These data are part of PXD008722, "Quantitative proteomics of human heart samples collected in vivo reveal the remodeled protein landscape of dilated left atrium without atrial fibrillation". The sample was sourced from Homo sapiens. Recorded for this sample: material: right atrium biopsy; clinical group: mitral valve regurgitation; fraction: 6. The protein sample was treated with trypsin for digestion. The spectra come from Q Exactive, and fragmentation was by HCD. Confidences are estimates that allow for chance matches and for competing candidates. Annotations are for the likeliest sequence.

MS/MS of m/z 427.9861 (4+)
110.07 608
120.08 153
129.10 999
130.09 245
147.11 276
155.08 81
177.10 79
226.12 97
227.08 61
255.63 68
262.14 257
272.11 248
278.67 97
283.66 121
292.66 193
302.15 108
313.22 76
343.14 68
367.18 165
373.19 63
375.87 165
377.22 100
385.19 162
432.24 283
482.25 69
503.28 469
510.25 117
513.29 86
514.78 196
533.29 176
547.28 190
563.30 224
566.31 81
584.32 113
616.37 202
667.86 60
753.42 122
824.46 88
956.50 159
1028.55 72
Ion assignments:
immonium H 110.07
immonium F 120.08
y1-H2O 129.10
y1-NH3 130.09
y1 147.11
internal-PG 155.08
internal-APG 226.12
y2 262.14
b2 272.11
b5-H2O 2+ 283.66
b5 2+ 292.66
internal-PGF 302.15
internal-IKA 313.22
b3-H2O 367.18
internal-APGF 373.19
y11 3+ 375.87
y7 2+ 377.22
b3 385.19
y4 432.24
y5 503.28
internal-PGFAH 510.25
b4 513.29
y10 2+ 514.78
b10 2+ 547.28
y11 2+ 563.30
b5-H2O 566.31
b5 584.32
y6 616.37
b13 2+ 667.86
y7 753.42
y8 824.46
b9 956.50
y10 1028.55
Possible sequences: {"C[Pyro-carbamidomethyl]KIKAPGFAHLAGLDK": 0.75}